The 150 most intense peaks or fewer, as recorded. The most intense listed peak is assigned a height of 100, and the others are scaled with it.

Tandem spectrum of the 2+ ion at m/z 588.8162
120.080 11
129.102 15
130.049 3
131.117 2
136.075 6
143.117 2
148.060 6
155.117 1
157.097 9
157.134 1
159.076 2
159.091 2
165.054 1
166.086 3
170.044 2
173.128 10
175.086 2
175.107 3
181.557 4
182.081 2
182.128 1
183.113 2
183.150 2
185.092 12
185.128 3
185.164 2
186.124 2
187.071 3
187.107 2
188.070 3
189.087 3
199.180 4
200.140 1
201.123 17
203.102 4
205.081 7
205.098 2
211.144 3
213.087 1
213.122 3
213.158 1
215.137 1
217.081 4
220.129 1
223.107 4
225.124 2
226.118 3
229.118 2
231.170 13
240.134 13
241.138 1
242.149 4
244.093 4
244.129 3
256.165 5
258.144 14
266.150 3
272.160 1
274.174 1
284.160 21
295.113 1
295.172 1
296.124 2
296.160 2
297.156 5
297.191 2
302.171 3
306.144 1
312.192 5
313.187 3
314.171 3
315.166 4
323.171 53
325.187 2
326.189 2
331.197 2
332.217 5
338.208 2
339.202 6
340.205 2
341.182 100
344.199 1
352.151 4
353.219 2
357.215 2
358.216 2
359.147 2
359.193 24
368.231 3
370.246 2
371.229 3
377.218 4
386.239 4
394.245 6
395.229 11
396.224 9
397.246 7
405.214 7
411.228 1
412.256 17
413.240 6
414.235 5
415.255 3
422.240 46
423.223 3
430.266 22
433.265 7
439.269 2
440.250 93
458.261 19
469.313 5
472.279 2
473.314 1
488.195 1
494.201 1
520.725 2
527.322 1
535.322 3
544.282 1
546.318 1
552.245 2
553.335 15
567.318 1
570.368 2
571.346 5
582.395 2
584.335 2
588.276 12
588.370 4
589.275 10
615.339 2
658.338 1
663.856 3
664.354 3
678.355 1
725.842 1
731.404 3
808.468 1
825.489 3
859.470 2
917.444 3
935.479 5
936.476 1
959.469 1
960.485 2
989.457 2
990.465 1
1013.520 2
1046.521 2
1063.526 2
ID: IQKVIDQFGE
Assignment confidence: very likely
Modifications: none
Molecular formula: C53H85N13O17
Calculated mass: 1175.6186 Da
Intensity explained: 8%
Backbone bonds with an ion: 8 of 9
Source protein: Prothrombin (F2, P00734)
Residues: 613-622
Neutral mass: 1175.618 Da
Annotated peaks: 120.080 imm(F) | 205.081 y2 | 148.060 y1 | 413.240 b7(2+) | 469.313 b4 | 935.479 y8 | 242.149 b2 | 352.151 y3 | 187.071 y2-H2O | 825.489 b7 | 130.049 y1-H2O | 582.395 b5 | 1046.521 y9-NH3 | 353.219 b3-NH3 | 1063.526 y9 | 370.246 b3 | 225.124 b2-NH3 | 936.476 y8 iso1

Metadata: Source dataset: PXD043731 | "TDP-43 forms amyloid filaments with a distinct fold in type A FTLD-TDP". In terms of species, the sample is from Homo sapiens. The study determines cryo-EM structures of assembled TDP-43 filaments from prefrontal cortex of individuals with type A FTLD-TDP. Mass spectrometry of the sarkosyl-insoluble, pronase-treated filament fraction was used to identify post-translational modifications of assembled TDP-43. The two runs are STAGE-tip fractions of chymotryptic digests; there is no control group. enzyme=chymotrypsin. The mass spectrometer used was Orbitrap Eclipse, with HCD as the fragmentation method.